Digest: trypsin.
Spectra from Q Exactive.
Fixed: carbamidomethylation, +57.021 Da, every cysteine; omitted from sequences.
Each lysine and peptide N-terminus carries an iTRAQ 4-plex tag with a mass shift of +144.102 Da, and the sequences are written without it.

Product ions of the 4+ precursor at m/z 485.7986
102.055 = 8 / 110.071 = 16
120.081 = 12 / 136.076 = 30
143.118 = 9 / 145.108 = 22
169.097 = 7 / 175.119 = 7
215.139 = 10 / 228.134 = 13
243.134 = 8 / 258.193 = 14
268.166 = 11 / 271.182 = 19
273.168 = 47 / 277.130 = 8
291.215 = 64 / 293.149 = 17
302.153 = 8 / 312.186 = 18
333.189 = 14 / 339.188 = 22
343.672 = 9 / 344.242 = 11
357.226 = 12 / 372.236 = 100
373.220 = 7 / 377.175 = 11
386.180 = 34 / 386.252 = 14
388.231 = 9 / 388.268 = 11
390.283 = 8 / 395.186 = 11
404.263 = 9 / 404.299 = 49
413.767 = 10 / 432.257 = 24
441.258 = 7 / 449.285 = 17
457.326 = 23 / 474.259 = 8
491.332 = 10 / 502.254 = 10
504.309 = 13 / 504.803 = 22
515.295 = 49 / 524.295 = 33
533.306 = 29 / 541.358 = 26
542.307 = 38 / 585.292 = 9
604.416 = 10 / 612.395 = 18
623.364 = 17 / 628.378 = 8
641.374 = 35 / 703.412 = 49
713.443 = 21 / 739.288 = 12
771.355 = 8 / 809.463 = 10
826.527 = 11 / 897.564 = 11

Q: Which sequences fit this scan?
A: STVTIGLVQALTAHLK
ID confidence: near certain

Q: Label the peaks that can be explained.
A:
H immonium	110.071
intact tag	145.108
internal TI	215.139
internal VQ	228.134
y_3^2	271.182
y_1	291.215
b_2	333.189
y_5^2	357.226
a_3	404.263
y_2	404.299
y_6^2	413.767
b_3	432.257
y_7^2	449.285
y_8-H2O^2	504.309
y_8-NH3^2	504.803
b_4-H2O	515.295
b_4	533.306
y_3	541.358
y_4	612.395
b_5-H2O	628.378
b_6	703.412
y_5	713.443
y_6	826.527
y_7	897.564

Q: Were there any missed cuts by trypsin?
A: None.